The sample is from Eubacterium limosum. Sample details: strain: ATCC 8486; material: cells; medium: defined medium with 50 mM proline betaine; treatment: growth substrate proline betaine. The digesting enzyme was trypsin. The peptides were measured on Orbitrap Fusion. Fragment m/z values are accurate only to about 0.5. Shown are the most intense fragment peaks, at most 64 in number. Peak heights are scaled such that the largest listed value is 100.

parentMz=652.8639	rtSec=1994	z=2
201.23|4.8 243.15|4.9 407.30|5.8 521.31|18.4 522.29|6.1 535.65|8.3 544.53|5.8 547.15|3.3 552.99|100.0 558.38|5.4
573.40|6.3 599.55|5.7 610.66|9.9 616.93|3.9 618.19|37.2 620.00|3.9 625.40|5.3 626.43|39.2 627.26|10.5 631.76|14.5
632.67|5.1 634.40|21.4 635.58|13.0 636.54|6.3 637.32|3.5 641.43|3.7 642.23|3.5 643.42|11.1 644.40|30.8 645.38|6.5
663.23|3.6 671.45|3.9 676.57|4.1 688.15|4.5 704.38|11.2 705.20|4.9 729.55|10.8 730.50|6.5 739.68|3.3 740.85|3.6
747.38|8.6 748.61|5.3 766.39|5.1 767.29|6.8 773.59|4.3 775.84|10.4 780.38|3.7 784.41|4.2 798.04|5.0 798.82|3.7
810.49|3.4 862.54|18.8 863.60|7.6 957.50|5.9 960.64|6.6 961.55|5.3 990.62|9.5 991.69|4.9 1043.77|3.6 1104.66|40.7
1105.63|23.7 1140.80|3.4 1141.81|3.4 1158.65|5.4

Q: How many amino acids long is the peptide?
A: 11 residues in total.

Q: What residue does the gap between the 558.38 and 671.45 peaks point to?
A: They sit 113.07 apart, and that matches leucine or isoleucine (L/I) (residue mass 113.08).

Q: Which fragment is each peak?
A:
y9^2: 552.99
y9: 1104.66
y9+i: 1105.63
y5: 634.40
y7: 862.54
y4: 521.31
y8: 990.62
y6: 747.38
y7+i: 863.60
y4+i: 522.29
y3: 407.30
b10: 1158.65
b5: 558.38
b7-H2O: 766.39
y2-NH3: 243.15
y8+i: 991.69
b2: 201.23
b7: 784.41
b6: 671.45

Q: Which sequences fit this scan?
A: TVNQDIINFLK, probability 0.99

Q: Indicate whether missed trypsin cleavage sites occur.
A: No site was missed.

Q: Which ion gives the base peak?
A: The ion observed at m/z 552.99 is y9^2. It represents the last 9 residues (NQDIINFLK), charge 2+.

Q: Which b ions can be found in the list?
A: b2, b5, b6, b7 and b10.